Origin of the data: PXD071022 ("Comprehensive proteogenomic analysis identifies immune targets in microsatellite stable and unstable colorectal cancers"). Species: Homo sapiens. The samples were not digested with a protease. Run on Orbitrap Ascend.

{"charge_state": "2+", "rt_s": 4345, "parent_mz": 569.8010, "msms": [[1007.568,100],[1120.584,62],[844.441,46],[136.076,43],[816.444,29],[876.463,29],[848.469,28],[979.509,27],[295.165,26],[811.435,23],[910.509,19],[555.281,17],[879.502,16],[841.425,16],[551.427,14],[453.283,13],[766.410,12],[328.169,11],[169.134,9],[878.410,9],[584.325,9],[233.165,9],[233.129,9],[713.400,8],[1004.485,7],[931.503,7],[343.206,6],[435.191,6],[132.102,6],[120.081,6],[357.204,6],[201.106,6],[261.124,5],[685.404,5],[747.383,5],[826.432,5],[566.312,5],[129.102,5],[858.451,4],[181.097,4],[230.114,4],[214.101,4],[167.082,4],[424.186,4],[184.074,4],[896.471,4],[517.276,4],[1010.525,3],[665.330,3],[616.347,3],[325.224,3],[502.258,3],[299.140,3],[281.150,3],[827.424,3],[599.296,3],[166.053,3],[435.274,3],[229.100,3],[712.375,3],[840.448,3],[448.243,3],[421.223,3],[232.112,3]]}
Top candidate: MPVKQPYYL (high)
Theoretical neutral mass: 1137.5893 Da
Error: -1.6 ppm
Explained intensity: 53%
Protein match: Nonsense-mediated mRNA decay factor SMG7 (SMG7, Q92540)
Precursor neutral mass: 1137.587 Da
Order not fixed by the main ion series: K4-Q5, P6-Y7
Fragment annotation: 1007.568: y8 | 844.441: b7 | 136.076: imm. Y | 816.444: a7 | 295.165: y2 | 811.435: y6 | 910.509: y7 | 555.281: y4 | 453.283: internal PVKQ | 328.169: b3 | 584.325: b5 | 233.129: internal PY-CO | 713.400: internal PVKQPY | 132.102: y1 | 201.106: a2 | 261.124: internal PY | 826.432: b7-H2O | 566.312: b5-H2O | 424.186: internal PYY | 517.276: internal KQPY | 325.224: internal PVK | 229.100: b2